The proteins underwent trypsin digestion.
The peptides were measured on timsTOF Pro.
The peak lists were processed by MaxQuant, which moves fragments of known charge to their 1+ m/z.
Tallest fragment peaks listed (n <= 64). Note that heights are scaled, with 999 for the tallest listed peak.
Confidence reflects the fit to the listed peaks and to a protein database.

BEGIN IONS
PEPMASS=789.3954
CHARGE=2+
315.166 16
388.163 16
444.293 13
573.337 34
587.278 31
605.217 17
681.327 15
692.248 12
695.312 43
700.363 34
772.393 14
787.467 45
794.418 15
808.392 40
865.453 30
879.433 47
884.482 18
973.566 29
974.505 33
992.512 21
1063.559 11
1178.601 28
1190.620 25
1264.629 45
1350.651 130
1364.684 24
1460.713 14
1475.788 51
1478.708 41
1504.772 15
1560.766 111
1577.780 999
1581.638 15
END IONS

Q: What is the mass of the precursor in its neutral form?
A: Neutral mass = 2 × (m/z − 1.00728) = 1576.776 Da.

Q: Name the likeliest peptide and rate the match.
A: VQC[Carbamidomethyl]GC[Carbamidomethyl]SVK[hydroxyisobutyryl]EVLGR - highly likely

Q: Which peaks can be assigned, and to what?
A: 388.163: b3+, 444.293: y4+, 573.337: y5+, 605.217: b5+, 692.248: b6+, 787.467: y6+, 973.566: y8+, 1190.620: y10+, 1350.651: y11+, 1478.708: y12+, 1577.780: prec+

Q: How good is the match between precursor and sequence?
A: Using the theoretical m/z of 789.3924, one obtains an error of +3.9 ppm.

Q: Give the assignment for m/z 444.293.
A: m/z 444.293 corresponds to y4+, i.e. the last 4 residues (VLGR), charge 1+.

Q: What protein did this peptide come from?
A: Glycine dehydrogenase (decarboxylating), mitochondrial (Gldc, Q91W43), residues 445 to 457.

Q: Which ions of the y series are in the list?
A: y4, y5, y6, y8, y10, y11 and y12.